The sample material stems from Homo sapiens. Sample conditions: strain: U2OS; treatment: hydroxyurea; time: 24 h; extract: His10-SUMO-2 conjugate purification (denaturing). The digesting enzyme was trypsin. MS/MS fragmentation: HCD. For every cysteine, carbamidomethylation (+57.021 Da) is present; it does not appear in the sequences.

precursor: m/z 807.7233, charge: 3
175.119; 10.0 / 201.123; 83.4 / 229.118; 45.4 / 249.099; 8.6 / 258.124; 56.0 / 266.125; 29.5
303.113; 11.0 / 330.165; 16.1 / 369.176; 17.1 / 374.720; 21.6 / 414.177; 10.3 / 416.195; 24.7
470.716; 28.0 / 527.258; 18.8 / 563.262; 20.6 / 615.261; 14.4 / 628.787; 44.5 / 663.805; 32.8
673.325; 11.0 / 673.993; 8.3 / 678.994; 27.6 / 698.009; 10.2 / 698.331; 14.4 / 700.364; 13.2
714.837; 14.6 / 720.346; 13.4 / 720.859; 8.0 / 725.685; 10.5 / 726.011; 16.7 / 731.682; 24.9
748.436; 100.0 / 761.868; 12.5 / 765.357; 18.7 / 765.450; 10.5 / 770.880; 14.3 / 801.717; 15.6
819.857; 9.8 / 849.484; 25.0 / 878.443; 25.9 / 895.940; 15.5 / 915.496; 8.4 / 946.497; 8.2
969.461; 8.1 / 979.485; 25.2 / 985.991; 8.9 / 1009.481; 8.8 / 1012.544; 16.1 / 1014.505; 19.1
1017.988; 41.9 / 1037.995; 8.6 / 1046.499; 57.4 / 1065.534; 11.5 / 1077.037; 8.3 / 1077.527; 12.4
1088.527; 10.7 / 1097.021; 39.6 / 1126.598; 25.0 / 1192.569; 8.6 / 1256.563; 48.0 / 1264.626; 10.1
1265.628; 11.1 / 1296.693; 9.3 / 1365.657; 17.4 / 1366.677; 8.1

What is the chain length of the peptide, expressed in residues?
Residue count: 21.

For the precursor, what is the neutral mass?
2420.148 Da = 3 × (m/z − 1.00728).

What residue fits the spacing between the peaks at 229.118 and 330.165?
The interval measures 101.047 and matches threonine (T), residue mass 101.048.

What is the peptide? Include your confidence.
DLTGPM[+15.9949]NENHGLNYTPLLYSR - very strong

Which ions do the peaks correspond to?
175.119 is y1; 201.123 is a2; 229.118 is b2; 330.165 is b3; 369.176 is b4-H2O; 374.720 is y6(2+); 731.682 is y19(3+); 748.436 is y6; 801.717 is parent-H2O(3+); 849.484 is y7; 895.940 is y15(2+); 969.461 is y16(2+); 985.991 is y17-CH4SO(2+); 1009.481 is y17-NH3(2+); 1012.544 is y8; 1014.505 is y18-CH4SO(2+); 1017.988 is y17(2+); 1046.499 is y18(2+); 1097.021 is y19(2+); 1126.598 is y9; 1296.693 is y11